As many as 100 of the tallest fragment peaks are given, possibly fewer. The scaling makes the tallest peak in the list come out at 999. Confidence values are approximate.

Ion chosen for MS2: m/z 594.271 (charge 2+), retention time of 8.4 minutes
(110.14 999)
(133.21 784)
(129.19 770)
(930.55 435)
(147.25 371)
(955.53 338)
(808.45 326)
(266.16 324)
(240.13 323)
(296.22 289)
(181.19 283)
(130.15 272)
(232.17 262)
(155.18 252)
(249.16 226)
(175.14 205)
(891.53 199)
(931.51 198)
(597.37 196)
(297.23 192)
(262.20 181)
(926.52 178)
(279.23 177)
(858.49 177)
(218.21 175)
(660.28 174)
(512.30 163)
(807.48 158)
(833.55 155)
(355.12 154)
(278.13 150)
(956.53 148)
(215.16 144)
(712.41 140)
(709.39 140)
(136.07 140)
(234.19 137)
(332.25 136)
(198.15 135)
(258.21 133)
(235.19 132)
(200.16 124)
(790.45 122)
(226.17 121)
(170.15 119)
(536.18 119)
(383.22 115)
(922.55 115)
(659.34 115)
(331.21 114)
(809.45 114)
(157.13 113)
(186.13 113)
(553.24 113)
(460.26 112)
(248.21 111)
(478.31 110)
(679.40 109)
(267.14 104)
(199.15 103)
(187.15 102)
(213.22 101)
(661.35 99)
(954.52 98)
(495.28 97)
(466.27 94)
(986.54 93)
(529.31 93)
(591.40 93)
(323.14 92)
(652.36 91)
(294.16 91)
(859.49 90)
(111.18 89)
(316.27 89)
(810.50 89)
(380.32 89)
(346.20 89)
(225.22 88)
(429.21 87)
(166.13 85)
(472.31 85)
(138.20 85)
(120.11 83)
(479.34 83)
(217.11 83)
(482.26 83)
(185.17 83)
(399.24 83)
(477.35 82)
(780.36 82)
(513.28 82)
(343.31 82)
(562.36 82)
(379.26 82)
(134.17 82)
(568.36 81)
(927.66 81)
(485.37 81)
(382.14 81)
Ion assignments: 147.25 = y1 +K, 218.21 = y2 +A, 331.21 = y3 +I, 460.26 = y4 +E, 597.37 = y5 +H, 712.41 = y6 +D, 926.52 = y8 +DV, 262.20 = b2 +NM(ox), 129.19 = y1-H2O, 200.16 = y2-H2O, 234.19 = a2, 110.14 = imm. H, 927.66 = y8 isotope
Peptide: NM(ox)DVDHEIAK (98%)
PTMs: oxidation on M2
Explained intensity: 22%
Bond coverage: 7 of 9
From protein: T-complex protein 1 subunit epsilon (409825, A0A7M7R401)
Protein positions: 81-90
Species: Apis mellifera
Order taken from the database: N1-M2, D3-V4

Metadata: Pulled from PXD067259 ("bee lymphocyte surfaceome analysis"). Sample organism: Apis mellifera. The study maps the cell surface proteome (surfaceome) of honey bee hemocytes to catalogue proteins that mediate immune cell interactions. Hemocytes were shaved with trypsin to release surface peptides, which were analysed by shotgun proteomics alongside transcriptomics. Experimental condition: material: hemocytes; extract: cell-surface tryptic shaving peptides. Cleavage enzyme: trypsin. Instrument: Orbitrap Exploris 240, HCD. MS2 resolution: low (0.5 m/z tolerance).